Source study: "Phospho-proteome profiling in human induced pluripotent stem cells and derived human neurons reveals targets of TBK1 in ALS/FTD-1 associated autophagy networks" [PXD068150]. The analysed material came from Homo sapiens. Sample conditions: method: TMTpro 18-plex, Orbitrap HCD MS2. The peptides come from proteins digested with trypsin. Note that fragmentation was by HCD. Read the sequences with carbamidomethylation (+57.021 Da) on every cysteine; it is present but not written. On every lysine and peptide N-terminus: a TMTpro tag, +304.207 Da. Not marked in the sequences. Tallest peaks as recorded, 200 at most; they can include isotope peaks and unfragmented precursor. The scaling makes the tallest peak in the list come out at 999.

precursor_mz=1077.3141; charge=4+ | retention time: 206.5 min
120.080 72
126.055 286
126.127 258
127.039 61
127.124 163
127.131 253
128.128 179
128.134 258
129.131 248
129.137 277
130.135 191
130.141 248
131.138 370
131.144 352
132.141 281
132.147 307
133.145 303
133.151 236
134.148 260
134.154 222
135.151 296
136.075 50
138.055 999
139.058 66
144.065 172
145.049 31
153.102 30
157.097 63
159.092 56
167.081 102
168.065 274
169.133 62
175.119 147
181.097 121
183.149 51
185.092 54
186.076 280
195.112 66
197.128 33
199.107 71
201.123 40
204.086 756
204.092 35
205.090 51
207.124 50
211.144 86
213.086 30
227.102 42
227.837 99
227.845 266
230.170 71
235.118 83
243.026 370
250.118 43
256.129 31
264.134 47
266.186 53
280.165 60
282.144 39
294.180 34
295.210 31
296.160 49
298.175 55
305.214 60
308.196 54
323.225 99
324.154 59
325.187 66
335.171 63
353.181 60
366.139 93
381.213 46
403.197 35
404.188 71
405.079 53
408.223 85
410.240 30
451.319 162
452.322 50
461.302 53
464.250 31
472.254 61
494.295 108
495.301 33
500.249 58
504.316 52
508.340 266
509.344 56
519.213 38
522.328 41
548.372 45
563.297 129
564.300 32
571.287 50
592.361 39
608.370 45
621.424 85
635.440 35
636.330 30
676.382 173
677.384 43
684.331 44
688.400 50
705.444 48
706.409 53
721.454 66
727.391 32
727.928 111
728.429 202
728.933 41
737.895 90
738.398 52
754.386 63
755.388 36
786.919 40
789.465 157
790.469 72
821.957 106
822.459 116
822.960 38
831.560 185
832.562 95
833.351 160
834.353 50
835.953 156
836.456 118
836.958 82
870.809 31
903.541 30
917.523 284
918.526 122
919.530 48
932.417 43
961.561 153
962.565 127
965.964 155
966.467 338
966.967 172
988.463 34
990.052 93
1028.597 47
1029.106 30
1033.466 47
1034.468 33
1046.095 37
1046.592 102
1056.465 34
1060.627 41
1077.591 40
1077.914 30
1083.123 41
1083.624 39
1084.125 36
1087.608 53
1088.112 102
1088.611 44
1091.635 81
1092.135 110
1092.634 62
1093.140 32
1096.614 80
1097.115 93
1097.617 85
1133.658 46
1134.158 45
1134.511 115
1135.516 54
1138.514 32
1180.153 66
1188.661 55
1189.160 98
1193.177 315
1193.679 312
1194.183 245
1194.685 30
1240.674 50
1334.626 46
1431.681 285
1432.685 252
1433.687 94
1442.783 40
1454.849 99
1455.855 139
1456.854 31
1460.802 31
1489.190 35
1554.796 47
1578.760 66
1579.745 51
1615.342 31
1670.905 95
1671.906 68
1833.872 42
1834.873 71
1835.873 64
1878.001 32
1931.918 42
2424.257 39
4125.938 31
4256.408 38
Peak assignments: 175.119 [y1 +R] | 404.188 [y3 +ND] | 519.213 [y4 +D] | 833.351 [y6 +WQ] | 932.417 [y7 +V] | 1033.466 [y8 +T] | 1134.511 [y9 +T] | 1334.626 [y11 +TV] | 1431.681 [y12 +P] | 1578.760 [y13 +F] | 1833.872 [y16 +PSA] | 965.964 [y17²⁺ +P] | 563.297 [b2 +EE] | 676.382 [b3 +I] | 789.465 [b4 +L] | 917.523 [b5 +Q] | 1240.674 [b8 +PPE] | 737.895 [b10²⁺ +PH] | 1670.905 [b12 +PV] | 835.953 [b12²⁺] | 1046.095 [b16²⁺] | 1096.614 [b17²⁺ +T] | 1188.661 [b19²⁺ +PS] | 1554.796 [b11-NH3] | 1087.608 [b17-H2O²⁺] | 1088.112 [b17-NH3²⁺] | 1180.153 [b19-NH3²⁺] | 256.129 [int PSA] | 264.134 [int PSP-H2O] | 280.165 [int PTV-H2O] | 282.144 [int PSP] | 294.180 [int PVP] | 298.175 [int PTV] | 308.196 [int PPI] | 324.154 [int PPE] | 353.181 [int PPSA] | 403.197 [int PSAF] | 500.249 [int PPSAF] | 504.316 [int PVPPI] | 522.328 [int PPILT] | 120.080 [imm. F] | 159.092 [imm. W] | 305.214 [intact tag] | 126.127 [tag reporter] | 127.124 [tag reporter] | 127.131 [tag reporter] | 128.128 [tag reporter] | 128.134 [tag reporter] | 129.131 [tag reporter] | 129.137 [tag reporter] | 130.135 [tag reporter] | 130.141 [tag reporter] | 131.138 [tag reporter] | 131.144 [tag reporter] | 132.141 [tag reporter] | 132.147 [tag reporter] | 133.145 [tag reporter] | 133.151 [tag reporter] | 134.148 [tag reporter] | 134.154 [tag reporter] | 135.151 [tag reporter] | 564.300 [b2+i] | 677.384 [b3+i] | 738.398 [b10²⁺+i] | 790.469 [b4+i] | 834.353 [y6+i] | 836.456 [b12²⁺+i] | 836.958 [b12²⁺+2i] | 918.526 [b5+i] | 919.530 [b5+2i] | 966.467 [y17²⁺+i] | 966.967 [y17²⁺+2i] | 1034.468 [y8+i] | 1088.611 [b17-NH3²⁺+i] | 1097.115 [b17²⁺+i] | 1097.617 [b17²⁺+2i] | 1135.516 [y9+i] | 1189.160 [b19²⁺+i] | 1432.685 [y12+i] | 1433.687 [y12+2i] | 1671.906 [b12+i] | 1834.873 [y16+i] | 1835.873 [y16+2i]
Peptide candidates:
1. EEILQPPEPHPVPPILTPSPPSAFPTVTTVWQDNDR [0.99]
Mods: only the fixed ones
Elemental formula: C191[13C]7H302N46[15N]2O59
Error: -0.2 ppm
Share of listed intensity explained: 49%
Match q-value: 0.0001
Taxon: Homo sapiens
Residues the ladder does not order: E1-E2, P6-E8, P9-H10, P11-V12, P13-L16, P18-S19, P21-A23, T26-V27, W31-Q32, N34-D35